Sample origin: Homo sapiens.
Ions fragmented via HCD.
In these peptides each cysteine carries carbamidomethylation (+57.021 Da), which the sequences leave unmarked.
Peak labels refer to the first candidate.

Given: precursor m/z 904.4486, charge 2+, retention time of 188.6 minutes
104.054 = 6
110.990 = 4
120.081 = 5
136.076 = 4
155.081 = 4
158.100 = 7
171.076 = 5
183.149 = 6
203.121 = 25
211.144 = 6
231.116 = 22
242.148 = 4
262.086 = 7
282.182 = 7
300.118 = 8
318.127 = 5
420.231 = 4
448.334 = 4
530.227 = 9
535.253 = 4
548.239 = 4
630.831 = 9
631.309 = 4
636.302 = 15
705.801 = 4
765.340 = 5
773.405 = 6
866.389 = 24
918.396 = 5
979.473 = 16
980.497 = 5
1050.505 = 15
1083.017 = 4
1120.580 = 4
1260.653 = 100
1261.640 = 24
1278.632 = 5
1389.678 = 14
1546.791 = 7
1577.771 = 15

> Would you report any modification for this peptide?
No, none to report.

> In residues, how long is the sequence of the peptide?
Residues: 16.

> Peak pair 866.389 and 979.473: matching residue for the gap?
The gap amounts to 113.084; the matching residue is leucine or isoleucine (L/I) at residue mass 113.084.

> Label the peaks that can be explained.
420.23 y3 +ICK, 535.25 y4 +D, 636.30 y5 +T, 765.34 y6 +E, 866.39 y7 +T, 979.47 y8 +L, 1050.51 y9 +A, 1260.65 y11 +PL, 630.83 y11^2, 1389.68 y12 +E, 1577.77 y14 +ST, 231.12 b2 +MV, 548.24 b5 +STE, 530.23 b5-H2O, 203.12 a2, 183.15 int. PL-CO, 211.14 int. PL, 282.18 int. PLA, 300.12 int. STE-H2O, 318.13 int. STE, 104.05 imm(M)

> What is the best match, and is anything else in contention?
1. MVSTEPLALTETDICK (prob. 0.99)

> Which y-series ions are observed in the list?
y3, y4, y5, y6, y7, y8, y9, y11, y12 and y14.